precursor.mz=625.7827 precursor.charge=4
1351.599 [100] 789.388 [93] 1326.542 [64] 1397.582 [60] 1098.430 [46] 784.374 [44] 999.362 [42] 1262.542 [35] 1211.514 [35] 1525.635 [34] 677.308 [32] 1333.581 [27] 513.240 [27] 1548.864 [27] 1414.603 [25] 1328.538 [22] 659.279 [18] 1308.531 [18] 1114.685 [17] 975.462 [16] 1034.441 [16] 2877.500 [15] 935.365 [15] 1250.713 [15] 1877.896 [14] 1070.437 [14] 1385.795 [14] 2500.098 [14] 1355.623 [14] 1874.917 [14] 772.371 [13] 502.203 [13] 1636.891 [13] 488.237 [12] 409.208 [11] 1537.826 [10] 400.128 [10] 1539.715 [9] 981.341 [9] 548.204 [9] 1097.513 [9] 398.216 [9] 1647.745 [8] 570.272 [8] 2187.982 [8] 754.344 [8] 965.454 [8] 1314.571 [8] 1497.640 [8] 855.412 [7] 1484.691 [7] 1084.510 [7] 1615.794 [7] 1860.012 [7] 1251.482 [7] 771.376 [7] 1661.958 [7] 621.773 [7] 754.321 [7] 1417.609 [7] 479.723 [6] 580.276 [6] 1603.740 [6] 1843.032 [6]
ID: DHM(ox)VTM(ox)HDVLDAQWLYDNHK (confident)
PTMs: oxidation on M3 and oxidation on M6 | Error: +2.8 ppm | Intensity explained: 51% | Bonds covered: 10 of 19 | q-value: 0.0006 | Protein match: H/ACA ribonucleoprotein complex subunit DKC1 (Dkc1, Q9ESX5) | Species: Mus musculus | Order not fixed by the main ion series: D1-M3, V4-D8, L15-Y16, N18-K20
Annotation: y3 at 398.216, b3 at 400.128, y7-NH3^2+ at 479.723, y7^2+ at 488.237, y4 at 513.240, y5-NH3 at 659.279, b13-H2O^2+ at 754.321, y6-H2O at 771.376, y6 at 789.388, b8-CH4SO at 935.365, y7 at 975.462, b8 at 999.362, a9 at 1070.437, b9 at 1098.430, b10 at 1211.514, b11-CH4SO at 1262.542, b11-H2O at 1308.531, b11 at 1326.542, b12-CH4SO at 1333.581, b12 at 1397.582, a13 at 1497.640, b13 at 1525.635, parent at 2500.098

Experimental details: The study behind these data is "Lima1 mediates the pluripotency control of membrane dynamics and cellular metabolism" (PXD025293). The sample under study is from Mus musculus. Conditions of this sample: treatment: proximity-dependent biotinylation of Lima1 interactors; extract: anti-biotin antibody enrichment of biotinylated peptides. Protease: trypsin. Spectra were acquired on timsTOF Pro. Peaks come from MaxQuant's processed lists, in which most multiply charged fragments are given as 1+.